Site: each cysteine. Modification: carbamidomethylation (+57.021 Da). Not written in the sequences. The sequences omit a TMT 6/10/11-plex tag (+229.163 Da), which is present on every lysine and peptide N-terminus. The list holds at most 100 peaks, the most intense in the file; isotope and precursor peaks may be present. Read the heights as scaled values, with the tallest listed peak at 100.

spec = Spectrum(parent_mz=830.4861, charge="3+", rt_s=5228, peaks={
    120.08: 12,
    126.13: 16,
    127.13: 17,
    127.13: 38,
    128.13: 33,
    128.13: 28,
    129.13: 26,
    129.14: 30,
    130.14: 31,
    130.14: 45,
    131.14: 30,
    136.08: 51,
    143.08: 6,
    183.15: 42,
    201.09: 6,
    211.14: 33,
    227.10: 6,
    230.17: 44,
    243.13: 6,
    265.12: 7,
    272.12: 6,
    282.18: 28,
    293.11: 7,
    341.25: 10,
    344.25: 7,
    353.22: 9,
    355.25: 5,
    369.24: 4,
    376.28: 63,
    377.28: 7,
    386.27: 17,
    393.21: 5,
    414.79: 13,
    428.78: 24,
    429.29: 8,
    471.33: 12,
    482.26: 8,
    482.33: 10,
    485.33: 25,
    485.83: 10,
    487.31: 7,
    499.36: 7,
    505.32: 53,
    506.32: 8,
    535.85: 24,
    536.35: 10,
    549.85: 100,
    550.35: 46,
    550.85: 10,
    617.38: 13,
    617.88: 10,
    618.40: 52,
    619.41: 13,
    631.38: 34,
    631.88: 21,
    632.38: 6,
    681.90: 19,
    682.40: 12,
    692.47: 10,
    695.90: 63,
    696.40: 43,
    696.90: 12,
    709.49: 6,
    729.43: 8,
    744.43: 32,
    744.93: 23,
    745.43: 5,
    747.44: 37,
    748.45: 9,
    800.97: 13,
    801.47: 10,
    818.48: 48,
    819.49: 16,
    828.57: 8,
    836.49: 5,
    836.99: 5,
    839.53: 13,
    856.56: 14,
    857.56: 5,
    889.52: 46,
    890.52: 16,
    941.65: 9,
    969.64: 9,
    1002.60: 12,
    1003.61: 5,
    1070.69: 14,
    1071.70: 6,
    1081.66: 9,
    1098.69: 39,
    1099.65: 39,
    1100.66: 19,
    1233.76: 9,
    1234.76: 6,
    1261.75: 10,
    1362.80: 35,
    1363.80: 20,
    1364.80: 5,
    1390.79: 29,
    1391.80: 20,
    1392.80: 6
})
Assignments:
y1 376.28
y2 505.32
y3 618.40
y4 747.44
y5 818.48
y6 889.52
y7 1002.60
y8 1099.65
b1 386.27
b2 499.36
b4 709.49
b4 2+ 355.25
b5 856.56
b5 2+ 428.78
b6 969.64
b6 2+ 485.33
b7 1098.69
b7 2+ 549.85
b8 1261.75
b8 2+ 631.38
b9 1390.79
b9 2+ 695.90
b10 2+ 744.43
b11 2+ 800.97
b12 2+ 836.49
y2-H2O 487.31
y4-H2O 729.43
b2-NH3 482.33
b4-NH3 692.47
b5-NH3 839.53
b7-NH3 1081.66
a5 828.57
a6 941.65
a7 1070.69
a8 1233.76
a9 1362.80
AA internal 143.08
IP-CO internal 183.15
AE internal 201.09
IP internal 211.14
EP internal 227.10
LE internal 243.13
EY-CO internal 265.12
AAE internal 272.12
PLA internal 282.18
EY internal 293.11
PLAA internal 353.22
PLAAE internal 482.26
Imm-F 120.08
Imm-Y 136.08
intact tag 230.17
reporter 126.13
reporter 127.13
reporter 127.13
reporter 128.13
reporter 128.13
reporter 129.13
reporter 129.14
reporter 130.14
reporter 130.14
reporter 131.14
y1 M+1 377.28
b5 2+ M+1 429.29
b6 2+ M+1 485.83
y2 M+1 506.32
b7 2+ M+1 550.35
b7 2+ M+2 550.85
y3 M+1 619.41
b8 2+ M+1 631.88
b8 2+ M+2 632.38
b9 2+ M+1 696.40
b9 2+ M+2 696.90
b10 2+ M+1 744.93
b10 2+ M+2 745.43
y4 M+1 748.45
b11 2+ M+1 801.47
y5 M+1 819.49
b12 2+ M+1 836.99
b5 M+1 857.56
y6 M+1 890.52
y7 M+1 1003.61
a7 M+1 1071.70
y8 M+1 1100.66
a8 M+1 1234.76
a9 M+1 1363.80
a9 M+2 1364.80
b9 M+1 1391.80
b9 M+2 1392.80
What it could be:
#1 RIPLFLEYEPLAAELEK | high, 99%
Elemental formula: C112[13C]8H191N23[15N]2O31
Bond coverage: 15 of 16
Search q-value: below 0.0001
Order not shown by the fragments: P3-L4

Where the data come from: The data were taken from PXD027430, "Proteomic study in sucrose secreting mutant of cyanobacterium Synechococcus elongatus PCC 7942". The sample was obtained from Synechococcus elongatus PCC 7942 = FACHB-805. Sample details: strain: PCC 7942. Digest: trypsin. Which instrument? Q Exactive HF.